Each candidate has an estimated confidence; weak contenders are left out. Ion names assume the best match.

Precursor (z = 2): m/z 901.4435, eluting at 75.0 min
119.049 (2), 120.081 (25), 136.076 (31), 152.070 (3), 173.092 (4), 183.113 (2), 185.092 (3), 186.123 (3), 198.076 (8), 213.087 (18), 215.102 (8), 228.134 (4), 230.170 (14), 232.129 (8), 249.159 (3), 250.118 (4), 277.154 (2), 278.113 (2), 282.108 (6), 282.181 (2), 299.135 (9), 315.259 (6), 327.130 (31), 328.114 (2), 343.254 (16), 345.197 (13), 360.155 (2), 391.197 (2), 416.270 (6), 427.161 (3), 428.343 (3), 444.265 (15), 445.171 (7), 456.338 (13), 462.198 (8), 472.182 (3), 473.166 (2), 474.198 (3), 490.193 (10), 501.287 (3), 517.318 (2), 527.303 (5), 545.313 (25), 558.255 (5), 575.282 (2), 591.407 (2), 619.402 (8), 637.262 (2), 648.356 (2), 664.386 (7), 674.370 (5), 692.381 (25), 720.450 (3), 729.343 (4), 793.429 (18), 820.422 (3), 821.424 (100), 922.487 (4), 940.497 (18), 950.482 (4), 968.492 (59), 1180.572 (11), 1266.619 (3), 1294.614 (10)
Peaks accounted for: 232.129 (y2 +NV), 345.197 (b1 +[TMT6plex]-D), 444.265 (b2 +V), 545.313 (b3 +T), 692.381 (b4 +F), 821.424 (b5 +E), 968.492 (b6 +F), 1180.572 (b8 +PD), 1294.614 (b9 +N), 215.102 (y2-NH3), 527.303 (b3-H2O), 674.370 (b4-H2O), 950.482 (b6-H2O), 416.270 (a2), 517.318 (a3), 664.386 (a4), 793.429 (a5), 940.497 (a6), 1266.619 (a9), 185.092 (int(PD-CO)), 213.087 (int(PD)), 228.134 (int(LN)), 249.159 (int(YL-CO)), 250.118 (int(NY-CO)), 277.154 (int(YL)), 278.113 (int(NY)), 327.130 (int(PDN)), 360.155 (int(FPD)), 391.197 (int(NYL)), 474.198 (int(FPDN)), 490.193 (int(PDNY)), 120.081 (imm(F)), 136.076 (imm(Y)), 230.170 (tag ion)
Best hit: [TMT6plex]-DVTFEFPDNYLNV
Certainty: confident
Mods: a TMT 6/10/11-plex tag on the N-terminus | Theoretical neutral mass: 1800.8773 Da | Mass error: -2.7 ppm | Intensity explained: 78% | Bonds covered: 9 of 12 | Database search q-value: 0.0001 | Protein match: Small ribosomal subunit protein eS7 (RpS7, Q9VA91) | Position in protein: 182-194 | Observed mass: 1800.872 Da | Residues the ladder does not order: P7-D8, Y10-L11, N12-V13

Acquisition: The analysed material came from Drosophila melanogaster. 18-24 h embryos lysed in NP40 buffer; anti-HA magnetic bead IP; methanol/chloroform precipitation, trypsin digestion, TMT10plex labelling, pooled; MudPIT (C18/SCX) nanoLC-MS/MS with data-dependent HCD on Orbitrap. Experimental condition: material: embryos; time: 18-24 h after egg laying; extract: anti-HA immunoprecipitation; mixed conditions: BRWD3-HA IP and Oregon-R control IP, 3 replicates each. The proteins underwent trypsin digestion. Acquired on Orbitrap Fusion with HCD.